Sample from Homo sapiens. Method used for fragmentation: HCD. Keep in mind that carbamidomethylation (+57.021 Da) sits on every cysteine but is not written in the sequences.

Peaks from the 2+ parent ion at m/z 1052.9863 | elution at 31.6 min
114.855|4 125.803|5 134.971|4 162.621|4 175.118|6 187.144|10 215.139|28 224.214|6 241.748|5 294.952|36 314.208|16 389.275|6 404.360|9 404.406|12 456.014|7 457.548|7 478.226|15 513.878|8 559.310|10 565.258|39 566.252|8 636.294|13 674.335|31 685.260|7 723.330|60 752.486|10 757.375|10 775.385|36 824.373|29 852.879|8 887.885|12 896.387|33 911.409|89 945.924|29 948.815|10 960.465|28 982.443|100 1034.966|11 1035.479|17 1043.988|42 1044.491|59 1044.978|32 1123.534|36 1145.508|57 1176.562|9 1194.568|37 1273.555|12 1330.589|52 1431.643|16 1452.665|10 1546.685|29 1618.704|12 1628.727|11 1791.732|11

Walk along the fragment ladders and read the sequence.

The precursor sits at m/z 1052.9863 with charge 2+, so the neutral mass is 2103.958 Da.

y series from the C-terminal end, starting value H2O + H+ (19.018):
y1 175.118: +156.100 = R
y? 478.226: +303.108 = a gap, not read here
y? 565.258: +87.032 = S
y? 636.294: +71.036 = A
y? 723.330: +87.036 = S
y? 824.373: +101.043 = T
y? 911.409: +87.036 = S
y? 982.443: +71.034 = A
y? 1145.508: +163.065 = Y
y? 1273.555: +128.047 = Q
y? 1330.589: +57.034 = G
y? 1431.643: +101.054 = T
y? 1546.685: +115.042 = D
Subtract the last y ion from the whole peptide (MH+): 558.28 = a gap, not read here

The b ladder begins at 1.007 (a proton) and is read from the N-terminus:
b2 215.139: +214.132 = maybe L/I + T; order not shown
b3 314.208: +99.069 = V
b? 559.310: +245.102 = maybe M + N; order not shown
b? 674.335: +115.025 = D
b? 775.385: +101.050 = T
b? 960.465: +185.080 = maybe A + N, or G + Q; order not shown
b? 1123.534: +163.069 = Y
b? 1194.568: +71.034 = A

Sequence with mass gaps: <214.132>V<245.102>DTGQYASTSAS<303.108>R.

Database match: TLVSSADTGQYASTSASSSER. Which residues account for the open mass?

TL weighs 214.132, for the gap of 214.132.
SSA weighs 245.101, for the gap of 245.102.
SSE weighs 303.107, for the gap of 303.108.
Peptide mass: 2103.956 Da (calculated).

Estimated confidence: near certain, 99%
Interpreted peaks: 175.118 -> y1, 187.144 -> a2, 215.139 -> b2, 314.208 -> b3, 478.226 -> y4, 559.310 -> b6, 565.258 -> y5, 636.294 -> y6, 674.335 -> b7, 723.330 -> y7, 757.375 -> b8-H2O, 775.385 -> b8, 824.373 -> y8, 852.879 -> y17²⁺, 887.885 -> y18-NH3²⁺, 896.387 -> y18²⁺, 911.409 -> y9, 945.924 -> y19²⁺, 960.465 -> b10, 982.443 -> y10, 1043.988 -> precursor-H2O²⁺, 1044.491 -> precursor-H2O²⁺ 13C, 1123.534 -> b11, 1145.508 -> y11, 1176.562 -> b12-H2O, 1194.568 -> b12, 1273.555 -> y12, 1330.589 -> y13, 1431.643 -> y14, 1452.665 -> b15-NH3, 1546.685 -> y15